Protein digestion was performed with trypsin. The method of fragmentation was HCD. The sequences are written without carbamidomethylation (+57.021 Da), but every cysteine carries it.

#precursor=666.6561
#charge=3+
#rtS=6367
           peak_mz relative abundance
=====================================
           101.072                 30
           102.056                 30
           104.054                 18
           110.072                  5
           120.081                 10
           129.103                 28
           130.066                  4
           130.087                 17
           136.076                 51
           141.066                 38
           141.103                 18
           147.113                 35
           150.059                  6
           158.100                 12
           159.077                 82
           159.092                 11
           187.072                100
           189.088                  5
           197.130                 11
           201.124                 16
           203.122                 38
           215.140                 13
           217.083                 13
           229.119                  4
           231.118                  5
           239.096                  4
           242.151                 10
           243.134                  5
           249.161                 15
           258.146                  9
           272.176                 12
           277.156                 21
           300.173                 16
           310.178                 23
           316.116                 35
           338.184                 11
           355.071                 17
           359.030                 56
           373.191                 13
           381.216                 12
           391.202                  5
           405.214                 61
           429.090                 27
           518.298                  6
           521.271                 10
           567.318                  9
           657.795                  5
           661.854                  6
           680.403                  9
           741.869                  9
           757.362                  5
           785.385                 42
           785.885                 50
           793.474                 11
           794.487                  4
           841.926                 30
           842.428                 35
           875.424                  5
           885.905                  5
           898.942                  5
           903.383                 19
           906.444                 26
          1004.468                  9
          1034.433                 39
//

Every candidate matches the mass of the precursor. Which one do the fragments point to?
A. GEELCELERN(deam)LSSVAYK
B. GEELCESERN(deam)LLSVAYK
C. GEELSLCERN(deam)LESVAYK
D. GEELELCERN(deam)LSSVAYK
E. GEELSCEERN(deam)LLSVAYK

GEELSCEERN(deam)LLSVAYK, listed as E. Counting the matched b and y ions gives 9 for A, 11 for B, 10 for C, 9 for D and 13 for E.

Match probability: 99%
Fragment ions: y1 = 147.113 | y2 = 310.178 | y3 = 381.216 | y5 = 567.318 | y6 = 680.403 | y7 = 793.474 | y11^2 = 661.854 | y12^2 = 741.869 | y13^2 = 785.385 | y14^2 = 841.926 | y15^2 = 906.444 | b2 = 187.072 | b3 = 316.116 | y1-H2O = 129.103 | y1-NH3 = 130.087 | a2 = 159.077 | int(SVA) = 258.146 | E immonium = 102.056 | Y immonium = 136.076 | y13^2 iso1 = 785.885 | y14^2 iso1 = 842.428